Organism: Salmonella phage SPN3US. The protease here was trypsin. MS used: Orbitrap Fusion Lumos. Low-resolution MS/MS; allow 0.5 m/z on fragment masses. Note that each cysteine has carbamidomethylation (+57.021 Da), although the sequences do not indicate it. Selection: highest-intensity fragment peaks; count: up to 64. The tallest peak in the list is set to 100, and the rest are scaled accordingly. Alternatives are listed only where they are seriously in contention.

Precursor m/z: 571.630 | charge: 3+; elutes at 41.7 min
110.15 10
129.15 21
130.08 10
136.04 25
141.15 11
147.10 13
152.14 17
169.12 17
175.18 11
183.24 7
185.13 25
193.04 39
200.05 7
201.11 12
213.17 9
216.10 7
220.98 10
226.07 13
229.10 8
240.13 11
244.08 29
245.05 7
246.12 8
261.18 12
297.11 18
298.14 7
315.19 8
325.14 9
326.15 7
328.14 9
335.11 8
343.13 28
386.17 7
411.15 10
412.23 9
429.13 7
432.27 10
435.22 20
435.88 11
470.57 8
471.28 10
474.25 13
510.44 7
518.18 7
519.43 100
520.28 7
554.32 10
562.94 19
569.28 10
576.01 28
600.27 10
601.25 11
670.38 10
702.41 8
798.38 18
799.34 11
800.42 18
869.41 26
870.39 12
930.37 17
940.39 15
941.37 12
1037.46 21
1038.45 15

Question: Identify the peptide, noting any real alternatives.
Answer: GYNEVLPAAGATHSAVR
Match probability: 98%
Other possibilities: none found

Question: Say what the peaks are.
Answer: 175.18 = y1; 432.27 = y4; 569.28 = y5; 670.38 = y6; 798.38 = y8; 869.41 = y9; 435.22 = y9++; 940.39 = y10; 470.57 = y10++; 1037.46 = y11; 519.43 = y11++; 576.01 = y12++; 220.98 = b2; 335.11 = b3; 328.14 = y3-NH3; 510.44 = y11-H2O++; 193.04 = a2; 136.04 = Y immonium; 799.34 = y8 isotope; 870.39 = y9 isotope; 1038.45 = y11 isotope